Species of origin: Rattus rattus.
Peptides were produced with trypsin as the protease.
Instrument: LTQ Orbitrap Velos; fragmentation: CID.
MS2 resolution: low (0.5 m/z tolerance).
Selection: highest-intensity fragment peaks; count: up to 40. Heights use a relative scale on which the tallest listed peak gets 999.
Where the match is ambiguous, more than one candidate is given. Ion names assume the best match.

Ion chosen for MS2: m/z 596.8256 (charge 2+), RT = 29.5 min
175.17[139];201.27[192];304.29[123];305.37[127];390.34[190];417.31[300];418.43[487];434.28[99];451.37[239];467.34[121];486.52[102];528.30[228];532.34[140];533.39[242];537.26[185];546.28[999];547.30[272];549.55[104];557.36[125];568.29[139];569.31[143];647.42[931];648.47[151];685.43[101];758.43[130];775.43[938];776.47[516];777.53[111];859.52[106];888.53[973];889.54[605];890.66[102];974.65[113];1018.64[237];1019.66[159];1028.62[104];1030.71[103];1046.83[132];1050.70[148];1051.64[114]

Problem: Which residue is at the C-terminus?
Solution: R = arginine.

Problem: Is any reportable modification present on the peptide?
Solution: Yes, it carries an iTRAQ 8-plex tag on the N-terminus.

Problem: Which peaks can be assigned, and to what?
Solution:
- 175.17: y(1) +R
- 304.29: y(2) +E
- 417.31: y(3) +I
- 546.28: y(4) +E
- 775.43: y(6) +ND
- 418.43: b(1) +[iTRAQ8plex]-I
- 532.34: b(2) +N
- 647.42: b(3) +D
- 1018.64: b(6) +EIE
- 528.30: y(4)-H2O
- 390.34: a(1)
- 758.43: b(4)-H2O or y(6)-NH3
- 547.30: y(4) 13C
- 648.47: b(3) 13C
- 1019.66: b(6) 13C

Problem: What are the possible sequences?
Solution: [iTRAQ8plex]-INDEIER, confident, 99%

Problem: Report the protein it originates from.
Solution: Guanine nucleotide-binding protein G(q) subunit alpha (Gnaq, P82471, Rattus norvegicus), residues 21 to 27.

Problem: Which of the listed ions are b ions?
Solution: b1, b2, b3 and b6.

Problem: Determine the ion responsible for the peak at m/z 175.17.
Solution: m/z 175.17 is labelled y(1), which refers to the last residue (R), charge 1+.